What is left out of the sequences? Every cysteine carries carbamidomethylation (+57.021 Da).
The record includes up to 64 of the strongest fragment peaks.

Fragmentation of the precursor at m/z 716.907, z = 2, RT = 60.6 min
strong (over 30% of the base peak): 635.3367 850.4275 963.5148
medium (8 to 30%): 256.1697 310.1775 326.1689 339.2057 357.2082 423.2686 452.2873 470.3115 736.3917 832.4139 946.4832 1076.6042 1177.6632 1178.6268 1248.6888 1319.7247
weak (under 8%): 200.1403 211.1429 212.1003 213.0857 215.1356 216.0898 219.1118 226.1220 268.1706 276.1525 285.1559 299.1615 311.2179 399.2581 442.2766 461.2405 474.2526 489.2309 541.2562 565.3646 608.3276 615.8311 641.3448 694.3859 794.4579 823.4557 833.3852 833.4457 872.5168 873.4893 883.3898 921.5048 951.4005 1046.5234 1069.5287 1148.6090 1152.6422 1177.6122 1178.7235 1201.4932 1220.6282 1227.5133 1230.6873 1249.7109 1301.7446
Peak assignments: int PD at 213.09, b3 at 256.17, y2 at 310.18, b4-H2O at 339.21, b4 at 357.21, y3 at 423.27, b5-H2O at 452.29, b6-H2O at 565.36, y11-H2O++ at 615.83, y5 at 635.34, y6 at 736.39, y7-H2O at 832.41, y7 at 850.43, y8-NH3 at 946.48, y8 at 963.51, y9 at 1076.60, y10 at 1177.66, y11-H2O at 1230.69, y11 at 1248.69, y12 at 1319.72
First choice: IAATILNTPDLYK
Confidence: confident, 99%
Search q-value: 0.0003
Residues whose order the peaks leave open: P9-D10, Y12-K13

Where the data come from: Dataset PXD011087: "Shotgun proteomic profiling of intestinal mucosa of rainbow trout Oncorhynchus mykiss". Sampled organism(s): Oncorhynchus mykiss. Sample conditions: material: posterior intestinal mucosa; treatment: Yersinia ruckeri biotype 2 (A7959-11) bath exposure; time: 3 days post exposure; extract: FASP tryptic digest. Digestion protease: trypsin. The mass spectrometer was TripleTOF 5600.